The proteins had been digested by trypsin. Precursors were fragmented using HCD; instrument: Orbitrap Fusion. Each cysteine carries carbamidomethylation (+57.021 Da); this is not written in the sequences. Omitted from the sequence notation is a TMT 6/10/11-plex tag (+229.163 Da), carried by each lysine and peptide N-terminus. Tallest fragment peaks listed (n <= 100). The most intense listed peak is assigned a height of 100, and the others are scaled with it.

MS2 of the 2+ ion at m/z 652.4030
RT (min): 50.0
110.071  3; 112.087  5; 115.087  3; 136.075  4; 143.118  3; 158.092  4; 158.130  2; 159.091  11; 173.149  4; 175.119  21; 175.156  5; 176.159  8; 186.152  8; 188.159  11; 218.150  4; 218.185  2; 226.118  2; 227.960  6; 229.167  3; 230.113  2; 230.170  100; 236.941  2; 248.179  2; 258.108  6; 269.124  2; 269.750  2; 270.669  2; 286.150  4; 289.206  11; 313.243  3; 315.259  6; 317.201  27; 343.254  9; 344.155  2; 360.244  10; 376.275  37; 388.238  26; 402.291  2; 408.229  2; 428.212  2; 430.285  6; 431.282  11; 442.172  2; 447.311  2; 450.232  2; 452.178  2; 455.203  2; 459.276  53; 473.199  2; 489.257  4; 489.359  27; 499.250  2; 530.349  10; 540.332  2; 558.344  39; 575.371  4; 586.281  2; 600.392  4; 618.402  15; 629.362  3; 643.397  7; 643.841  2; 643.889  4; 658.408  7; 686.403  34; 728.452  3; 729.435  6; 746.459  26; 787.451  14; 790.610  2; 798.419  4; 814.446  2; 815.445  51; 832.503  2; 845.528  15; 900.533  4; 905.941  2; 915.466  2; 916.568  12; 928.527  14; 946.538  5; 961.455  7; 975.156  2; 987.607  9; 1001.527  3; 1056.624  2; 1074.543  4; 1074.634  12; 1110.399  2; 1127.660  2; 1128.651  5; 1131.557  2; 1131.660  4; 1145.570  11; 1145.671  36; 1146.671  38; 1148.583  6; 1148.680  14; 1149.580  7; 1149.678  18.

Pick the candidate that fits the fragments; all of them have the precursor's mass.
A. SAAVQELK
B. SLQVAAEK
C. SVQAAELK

Choose A, SAAVQELK.

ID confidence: 0.99
Assignments: y1 at 376.275, y2 at 489.359, y3 at 618.402, y4 at 746.459, y5 at 845.528, y6 at 916.568, y7 at 987.607, b1 at 317.201, b2 at 388.238, b3 at 459.276, b4 at 558.344, b5 at 686.403, b6 at 815.445, b7 at 928.527, y3-H2O at 600.392, y4-H2O at 728.452, y4-NH3 at 729.435, b4-H2O at 540.332, b6-NH3 at 798.419, a1 at 289.206, a2 at 360.244, a3 at 431.282, a4 at 530.349, a5 at 658.408, a6 at 787.451, a7 at 900.533, precursor-H2O++ at 643.397, precursor-NH3++ at 643.889, QE-CO internal at 230.113, QE internal at 258.108, AVQE internal at 428.212, whole tag at 230.170